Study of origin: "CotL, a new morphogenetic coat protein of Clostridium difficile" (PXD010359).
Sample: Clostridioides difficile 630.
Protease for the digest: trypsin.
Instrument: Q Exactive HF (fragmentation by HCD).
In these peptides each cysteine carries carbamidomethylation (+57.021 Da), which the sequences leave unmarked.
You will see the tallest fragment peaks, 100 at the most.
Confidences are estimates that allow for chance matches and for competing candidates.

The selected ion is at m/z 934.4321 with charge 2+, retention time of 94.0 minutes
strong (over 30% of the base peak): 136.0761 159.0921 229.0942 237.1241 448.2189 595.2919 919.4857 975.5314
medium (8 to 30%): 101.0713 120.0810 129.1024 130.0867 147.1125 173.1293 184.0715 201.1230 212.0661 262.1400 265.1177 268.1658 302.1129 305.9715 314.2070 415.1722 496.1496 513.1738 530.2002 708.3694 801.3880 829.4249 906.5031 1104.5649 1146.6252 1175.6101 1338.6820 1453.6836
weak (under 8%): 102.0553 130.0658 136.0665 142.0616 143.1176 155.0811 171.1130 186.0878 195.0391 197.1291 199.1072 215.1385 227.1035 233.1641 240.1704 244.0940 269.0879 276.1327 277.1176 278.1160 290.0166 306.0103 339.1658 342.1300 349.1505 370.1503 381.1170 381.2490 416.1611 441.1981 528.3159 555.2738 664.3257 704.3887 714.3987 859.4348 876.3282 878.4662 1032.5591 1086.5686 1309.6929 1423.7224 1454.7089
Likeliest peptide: NNWDYAEPGILFWDK (almost certain)
PTMs: none
Chemical formula: C89H118N20O25
Calculated monoisotopic mass: 1866.8577 Da
Precursor error: -4.3 ppm
Explained intensity: 62%
Cleavages seen: 12 of 14
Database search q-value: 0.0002
Precursor neutral mass: 1866.850 Da
Stretches of unproven order: G9-I10
Annotated peaks:
102.0553,imm E
120.0810,imm F
129.1024,y(1)-H2O
130.0867,y(1)-NH3
136.0761,imm Y
143.1176,GI-CO internal
147.1125,y(1)
155.0811,PG internal
159.0921,imm W
171.1130,GI internal
199.1072,EP-CO internal
212.0661,b(2)-NH3
227.1035,EP internal
229.0942,b(2)
262.1400,y(2)
268.1658,PGI internal
302.1129,WD internal
381.2490,PGIL internal
415.1722,b(3)
448.2189,y(3)
513.1738,b(4)-NH3
528.3159,PGILF internal
530.2002,b(4)
595.2919,y(4)
708.3694,y(5)
714.3987,PGILFW internal
876.3282,b(7)-NH3
878.4662,y(7)
975.5314,y(8)
1086.5686,y(9)-H2O
1104.5649,y(9)
1175.6101,y(10)
1338.6820,y(11)
1453.6836,y(12)